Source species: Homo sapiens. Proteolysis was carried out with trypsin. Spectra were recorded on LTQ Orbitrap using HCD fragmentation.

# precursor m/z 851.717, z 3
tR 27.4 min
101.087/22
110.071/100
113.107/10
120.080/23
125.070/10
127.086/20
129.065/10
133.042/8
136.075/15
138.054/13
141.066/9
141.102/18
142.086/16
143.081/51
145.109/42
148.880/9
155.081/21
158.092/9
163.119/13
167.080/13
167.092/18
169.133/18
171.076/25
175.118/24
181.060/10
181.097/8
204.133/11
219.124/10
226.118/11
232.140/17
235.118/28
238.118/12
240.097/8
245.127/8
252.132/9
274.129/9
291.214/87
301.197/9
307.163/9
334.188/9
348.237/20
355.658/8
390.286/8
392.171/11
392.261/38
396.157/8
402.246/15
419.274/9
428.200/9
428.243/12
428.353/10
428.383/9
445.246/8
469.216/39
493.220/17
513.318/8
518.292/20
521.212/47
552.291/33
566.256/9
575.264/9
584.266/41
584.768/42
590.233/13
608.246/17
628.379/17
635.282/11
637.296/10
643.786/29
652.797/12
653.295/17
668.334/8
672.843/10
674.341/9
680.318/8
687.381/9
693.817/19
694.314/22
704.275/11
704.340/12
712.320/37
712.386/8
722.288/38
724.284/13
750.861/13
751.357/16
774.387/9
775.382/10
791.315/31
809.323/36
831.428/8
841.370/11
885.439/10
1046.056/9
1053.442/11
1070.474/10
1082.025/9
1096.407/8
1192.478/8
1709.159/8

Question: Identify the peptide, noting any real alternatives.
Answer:
1) [+144.1021]-SC[+57.0215]ESNSPFPVHPGTAEC[+57.0215]C[+57.0215]TK[+144.1021] | almost certain

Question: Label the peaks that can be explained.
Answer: H immonium = 110.071; y1 = 291.214; b3 = 521.212; y9++ isotope = 584.768; cleaved tag = 145.109; y9++ = 584.266; y2 = 392.261; b5 = 722.288; y4 = 712.320; b6 = 809.323; y3 = 552.291; b6-H2O = 791.315; y10-H2O++ = 643.786; HP internal = 235.118; F immonium = 120.080; y4-H2O = 694.314; PG internal = 155.081; PG-CO internal = 127.086; b11++ = 693.817; a3 = 493.220; b1 = 232.140; y10++ isotope = 653.295; b4 = 608.246; y12++ isotope = 751.357; y12++ = 750.861; b4-H2O = 590.233; y10++ = 652.797; b2 = 392.171; b8 = 1053.442; y5 = 841.370; b5-H2O = 704.275; y8 = 1070.474; y9-H2O++ = 575.264; PVH internal = 334.188; C(cam) immonium = 133.042; PF internal = 245.127

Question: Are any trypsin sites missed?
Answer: None present.

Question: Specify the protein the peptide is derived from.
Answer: Vitamin D-binding protein (GC, P02774), residues 95 to 114.

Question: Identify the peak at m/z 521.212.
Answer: m/z 521.212 = b3; the first 3 residues (SCE), charge 1+.